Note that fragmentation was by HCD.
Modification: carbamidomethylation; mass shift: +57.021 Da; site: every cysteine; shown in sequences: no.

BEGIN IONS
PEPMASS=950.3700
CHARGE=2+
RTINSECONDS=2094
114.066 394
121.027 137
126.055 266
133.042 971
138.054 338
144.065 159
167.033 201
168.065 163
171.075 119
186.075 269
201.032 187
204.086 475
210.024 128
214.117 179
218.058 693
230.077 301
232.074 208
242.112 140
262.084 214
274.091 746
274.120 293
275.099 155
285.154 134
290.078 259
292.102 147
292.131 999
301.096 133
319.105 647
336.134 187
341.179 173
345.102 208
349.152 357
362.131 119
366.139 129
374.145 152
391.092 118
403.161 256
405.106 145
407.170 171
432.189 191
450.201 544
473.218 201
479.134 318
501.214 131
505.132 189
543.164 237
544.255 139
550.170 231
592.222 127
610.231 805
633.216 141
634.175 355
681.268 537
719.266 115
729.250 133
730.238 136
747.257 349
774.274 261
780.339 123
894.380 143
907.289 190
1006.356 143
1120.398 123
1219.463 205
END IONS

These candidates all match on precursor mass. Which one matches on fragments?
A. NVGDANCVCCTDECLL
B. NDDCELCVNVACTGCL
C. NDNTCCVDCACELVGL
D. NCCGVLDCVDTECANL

Chosen: B (NDDCELCVNVACTGCL).

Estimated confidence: 99%
Peak assignments: imm. C(cam) at 133.042, b2 at 230.077, y2-H2O at 274.120, int NVA at 285.154, y2 at 292.131, int CTG-H2O at 301.096, int CTG at 319.105, b3 at 345.102, y3 at 349.152, int CVN at 374.145, int DDC at 391.092, int CEL at 403.161, int DCE at 405.106, y4-H2O at 432.189, y4 at 450.201, int CVNV at 473.218, int CTGC at 479.134, b4 at 505.132, y5-H2O at 592.222, y5 at 610.231, b5 at 634.175, y6 at 681.268, a6 at 719.266, b6-H2O at 729.250, b6-NH3 at 730.238, b6 at 747.257, y7 at 780.339, y8 at 894.380, b7 at 907.289, b8 at 1006.356, b9 at 1120.398, b10 at 1219.463